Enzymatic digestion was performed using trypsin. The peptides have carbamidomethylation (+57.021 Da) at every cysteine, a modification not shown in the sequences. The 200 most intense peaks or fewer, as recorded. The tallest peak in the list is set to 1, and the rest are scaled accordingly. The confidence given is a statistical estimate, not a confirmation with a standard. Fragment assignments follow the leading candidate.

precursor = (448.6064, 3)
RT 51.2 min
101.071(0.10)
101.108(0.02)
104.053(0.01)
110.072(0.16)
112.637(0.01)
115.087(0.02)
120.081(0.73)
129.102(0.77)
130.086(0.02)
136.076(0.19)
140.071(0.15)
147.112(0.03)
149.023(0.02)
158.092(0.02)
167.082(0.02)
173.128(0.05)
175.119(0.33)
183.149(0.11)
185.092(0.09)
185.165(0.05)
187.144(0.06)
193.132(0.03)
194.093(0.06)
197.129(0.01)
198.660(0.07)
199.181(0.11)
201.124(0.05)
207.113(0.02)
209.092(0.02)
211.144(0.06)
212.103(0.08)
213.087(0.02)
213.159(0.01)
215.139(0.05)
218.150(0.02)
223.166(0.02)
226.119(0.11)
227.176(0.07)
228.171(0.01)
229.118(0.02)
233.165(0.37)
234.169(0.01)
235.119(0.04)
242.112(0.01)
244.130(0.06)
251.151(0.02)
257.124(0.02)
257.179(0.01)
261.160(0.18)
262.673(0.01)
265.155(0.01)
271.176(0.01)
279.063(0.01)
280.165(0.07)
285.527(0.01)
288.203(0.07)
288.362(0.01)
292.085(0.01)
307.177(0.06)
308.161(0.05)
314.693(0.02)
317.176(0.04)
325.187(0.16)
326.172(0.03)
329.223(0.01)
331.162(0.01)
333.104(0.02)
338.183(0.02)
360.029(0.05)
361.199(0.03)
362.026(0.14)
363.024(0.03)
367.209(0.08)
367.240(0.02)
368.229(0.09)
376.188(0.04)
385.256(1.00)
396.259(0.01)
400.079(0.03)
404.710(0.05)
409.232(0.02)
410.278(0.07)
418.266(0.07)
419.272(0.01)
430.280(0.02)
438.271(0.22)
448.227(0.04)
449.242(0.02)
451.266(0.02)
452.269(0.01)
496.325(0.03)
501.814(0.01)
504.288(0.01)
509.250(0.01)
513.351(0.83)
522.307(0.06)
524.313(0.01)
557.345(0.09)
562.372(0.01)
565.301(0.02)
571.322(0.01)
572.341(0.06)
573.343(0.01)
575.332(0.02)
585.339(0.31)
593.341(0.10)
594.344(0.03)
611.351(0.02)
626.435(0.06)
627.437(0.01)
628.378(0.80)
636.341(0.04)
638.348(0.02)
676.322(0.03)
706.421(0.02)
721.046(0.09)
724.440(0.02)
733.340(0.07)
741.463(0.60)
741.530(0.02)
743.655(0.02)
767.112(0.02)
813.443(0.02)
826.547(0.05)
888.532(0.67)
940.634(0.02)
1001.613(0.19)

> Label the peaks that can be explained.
{"101.071": "a1", "101.108": "imm K", "120.081": "imm F", "158.092": "y1-NH3", "175.119": "y1", "183.149": "internal PI-CO", "187.144": "internal TL-CO", "193.132": "y3++", "197.129": "internal TL-H2O", "199.181": "internal LL-CO", "201.124": "internal LD-CO", "211.144": "internal PI", "212.103": "b2-H2O", "213.087": "b2-NH3", "215.139": "internal TL", "227.176": "internal LL", "229.118": "internal LD", "233.165": "internal LF-CO", "234.169": "internal LF-CO M+1", "244.130": "internal DK", "257.179": "y4++", "261.160": "internal LF", "271.176": "y2-NH3", "288.203": "y2", "314.693": "y5++", "325.187": "b3-H2O", "326.172": "b3-NH3", "368.229": "y3-NH3", "376.188": "internal FLD", "385.256": "y3", "438.271": "b4-H2O", "496.325": "y4-NH3", "513.351": "y4", "611.351": "y5-NH3", "628.378": "y5", "724.440": "y6-NH3", "741.463": "y6", "888.532": "y7", "1001.613": "y8"}

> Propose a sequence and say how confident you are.
QTLLFLDKPIR (99%)

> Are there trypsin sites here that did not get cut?
None.

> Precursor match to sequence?
Calculation gives m/z 448.6064, hence an error of +0.1 ppm.